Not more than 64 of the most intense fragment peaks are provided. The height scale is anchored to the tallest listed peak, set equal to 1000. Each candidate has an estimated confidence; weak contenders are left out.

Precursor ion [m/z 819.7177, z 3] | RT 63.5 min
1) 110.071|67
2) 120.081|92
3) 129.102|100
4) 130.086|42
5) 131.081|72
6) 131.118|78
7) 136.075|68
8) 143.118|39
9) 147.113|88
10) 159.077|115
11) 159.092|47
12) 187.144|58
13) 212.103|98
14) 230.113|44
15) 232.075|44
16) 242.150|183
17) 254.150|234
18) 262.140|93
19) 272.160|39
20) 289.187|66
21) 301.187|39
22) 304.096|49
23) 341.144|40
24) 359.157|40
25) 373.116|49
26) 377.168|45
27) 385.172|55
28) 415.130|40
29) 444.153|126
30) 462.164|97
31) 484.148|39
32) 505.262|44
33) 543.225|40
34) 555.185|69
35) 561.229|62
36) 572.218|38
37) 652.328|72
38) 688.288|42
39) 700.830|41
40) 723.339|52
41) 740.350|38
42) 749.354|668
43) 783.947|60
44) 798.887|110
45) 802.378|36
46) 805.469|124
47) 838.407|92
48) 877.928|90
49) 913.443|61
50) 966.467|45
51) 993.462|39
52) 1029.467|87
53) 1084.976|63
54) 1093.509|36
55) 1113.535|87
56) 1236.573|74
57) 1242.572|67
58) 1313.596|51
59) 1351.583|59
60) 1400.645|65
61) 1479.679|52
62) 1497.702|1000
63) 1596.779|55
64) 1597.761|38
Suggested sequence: TLQC[Carbamidomethyl]EASAVPSAEFQWFKDDK
Match confidence: 0.98
Modified residues: carbamidomethylation on C4; Formula: C109H161N27O36S; Calculated mass: 2456.1318 Da; Precursor mass error: -0.2 ppm; Backbone bonds with an ion: 14 of 20; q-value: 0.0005; Taxon: Mus musculus; Measured neutral mass: 2456.131 Da; Stretches of unproven order: T1-E5, S7-A8, S11-A12
Assignments:
- immonium F, 120.081
- y1-H2O, 129.102
- y1-NH3, 130.086
- AS-CO internal, 131.081
- y1, 147.113
- AS internal, 159.077
- immonium W, 159.092
- a2, 187.144
- ASA-H2O internal, 212.103
- ASA internal, 230.113
- LQ internal, 242.150
- y2, 262.140
- y3-H2O, 359.157
- y3, 377.168
- PSAE internal, 385.172
- y4, 505.262
- y5, 652.328
- y11^2, 700.830
- y12-H2O^2, 740.350
- y12^2, 749.354
- y13^2, 798.887
- y6, 838.407
- y15^2, 877.928
- y16^2, 913.443
- y7, 966.467
- y8, 1113.535
- y9, 1242.572
- y11, 1400.645
- y12-H2O, 1479.679
- y12, 1497.702
- y13, 1596.779

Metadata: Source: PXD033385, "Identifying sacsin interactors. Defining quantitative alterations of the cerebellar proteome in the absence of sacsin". The study covers Homo sapiens and Mus musculus. The sample: strain: C57BL/6; material: cerebellum; genotype: wild type; extract: whole tissue lysate (8 M urea); method: Orbitrap Exploris 480. Digest: trypsin. Precursor fragmentation: HCD.